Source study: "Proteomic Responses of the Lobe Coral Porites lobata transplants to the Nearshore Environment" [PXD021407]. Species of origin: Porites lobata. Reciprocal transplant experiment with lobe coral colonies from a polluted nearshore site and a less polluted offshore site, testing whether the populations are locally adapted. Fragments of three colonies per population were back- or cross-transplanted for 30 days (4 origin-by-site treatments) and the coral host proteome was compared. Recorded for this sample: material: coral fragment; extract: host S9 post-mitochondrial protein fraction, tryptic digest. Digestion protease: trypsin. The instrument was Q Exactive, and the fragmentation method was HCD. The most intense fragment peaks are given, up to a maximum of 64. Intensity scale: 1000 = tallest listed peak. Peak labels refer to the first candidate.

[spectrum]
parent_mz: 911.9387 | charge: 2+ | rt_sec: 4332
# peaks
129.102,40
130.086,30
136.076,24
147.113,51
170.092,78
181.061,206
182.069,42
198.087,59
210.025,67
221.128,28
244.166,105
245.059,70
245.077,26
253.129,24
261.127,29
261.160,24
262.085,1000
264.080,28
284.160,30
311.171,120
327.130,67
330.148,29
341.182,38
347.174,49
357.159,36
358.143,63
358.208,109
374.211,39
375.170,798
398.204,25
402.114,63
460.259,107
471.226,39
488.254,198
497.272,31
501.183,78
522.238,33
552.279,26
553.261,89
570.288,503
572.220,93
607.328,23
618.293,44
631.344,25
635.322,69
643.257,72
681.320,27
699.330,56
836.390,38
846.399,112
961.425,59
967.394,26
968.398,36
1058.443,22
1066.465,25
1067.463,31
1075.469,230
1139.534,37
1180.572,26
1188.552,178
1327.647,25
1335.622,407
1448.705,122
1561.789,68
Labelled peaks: y1+ at 147.11, y2+ at 244.17, y3+ at 358.21, y5+ at 570.29, y6+ at 699.33, y7+ at 846.40, y8+ at 961.43, y9+ at 1075.47, y10+ at 1188.55, y11+ at 1335.62, y12+ at 1448.71, y13+ at 1561.79, b2+ at 262.09, b3+ at 375.17, b4+ at 488.25, b5+ at 635.32, y1-H2O+ at 129.10, y1-NH3+ at 130.09, y3-NH3+ at 341.18, y5-H2O+ at 552.28, y5-NH3+ at 553.26, y6-H2O+ at 681.32, y9-NH3+ at 1058.44, b2-CH4SO+ at 198.09, b2-NH3+ at 245.06, b3-CH4SO+ at 311.17, b3-H2O+ at 357.16, b3-NH3+ at 358.14, b4-NH3+ at 471.23, b5-NH3+ at 618.29, a3+ at 347.17, a4+ at 460.26, a5+ at 607.33, int. M(+15.99)L at 261.13, int. IF at 261.16, int. PDN at 327.13, int. M(+15.99)LI at 374.21
Call: NM(+15.99)LIFINDFEPDNPK
Assignment confidence: 99%
Modifications: oxidation on M2; Explained intensity: 80%; Cleavages seen: 12 of 14; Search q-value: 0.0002; Protein match: Rab GDP dissociation inhibitor (PLOB_00019207, A0ABN8RGQ6); Protein's organism: Porites lobata; Precursor neutral mass: 1821.863 Da